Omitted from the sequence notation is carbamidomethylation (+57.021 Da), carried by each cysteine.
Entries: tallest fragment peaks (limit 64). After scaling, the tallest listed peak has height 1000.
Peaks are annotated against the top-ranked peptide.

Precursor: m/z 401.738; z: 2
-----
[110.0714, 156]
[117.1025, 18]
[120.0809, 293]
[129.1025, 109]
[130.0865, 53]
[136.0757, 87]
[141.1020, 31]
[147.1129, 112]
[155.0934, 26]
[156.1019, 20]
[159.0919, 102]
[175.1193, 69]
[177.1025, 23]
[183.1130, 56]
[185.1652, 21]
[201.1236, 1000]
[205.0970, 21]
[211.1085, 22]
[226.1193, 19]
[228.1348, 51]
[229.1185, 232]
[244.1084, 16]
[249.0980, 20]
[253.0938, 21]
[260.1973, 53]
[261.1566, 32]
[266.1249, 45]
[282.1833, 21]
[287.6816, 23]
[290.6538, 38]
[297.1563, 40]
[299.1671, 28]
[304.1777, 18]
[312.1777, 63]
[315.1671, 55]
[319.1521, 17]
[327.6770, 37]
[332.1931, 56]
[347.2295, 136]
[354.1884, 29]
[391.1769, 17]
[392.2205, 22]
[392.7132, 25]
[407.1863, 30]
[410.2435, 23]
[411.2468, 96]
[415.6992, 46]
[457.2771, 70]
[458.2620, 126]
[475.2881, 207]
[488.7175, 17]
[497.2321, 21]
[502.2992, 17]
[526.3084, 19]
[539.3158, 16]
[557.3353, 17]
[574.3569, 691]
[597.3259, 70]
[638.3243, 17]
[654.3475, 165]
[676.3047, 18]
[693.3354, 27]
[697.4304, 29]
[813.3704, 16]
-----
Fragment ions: 147.1129 y1; 260.1973 y2; 347.2295 y3; 475.2881 y4; 574.3569 y5; 287.6816 y5 2+; 229.1185 b2; 129.1025 y1-H2O; 130.0865 y1-NH3; 457.2771 y4-H2O; 458.2620 y4-NH3; 557.3353 y5-NH3; 211.1085 b2-H2O; 201.1236 a2; 228.1348 int(VQ); 297.1563 int(VQS-H2O); 315.1671 int(VQS)
Interpretation: DLVQSLK [highly likely, 95%]
PTMs: none
Theoretical neutral mass: 801.4596 Da
Matched intensity: 59%
Bonds covered: 5 of 6
Measured neutral mass: 801.461 Da
Stretches of unproven order: D1-L2

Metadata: Sample organism: Mus musculus. Nuclear/cytoplasmic protein kit extraction, sonication, acetone precipitation, trypsin digestion, DTT/IAA; nanoLC (EASY-nLC 1200, 25 cm C18, 90 min gradient) on Orbitrap Exploris 480 with FAIMS (-45/-65 V), DDA top-25 HCD. Sample details: material: primary myoblasts; genotype: floxed control (Tnf flox); time: 2 days differentiation; extract: nuclear protein fraction. For digestion, trypsin was used. Acquisition details: instrument Orbitrap Exploris 480, fragmentation HCD.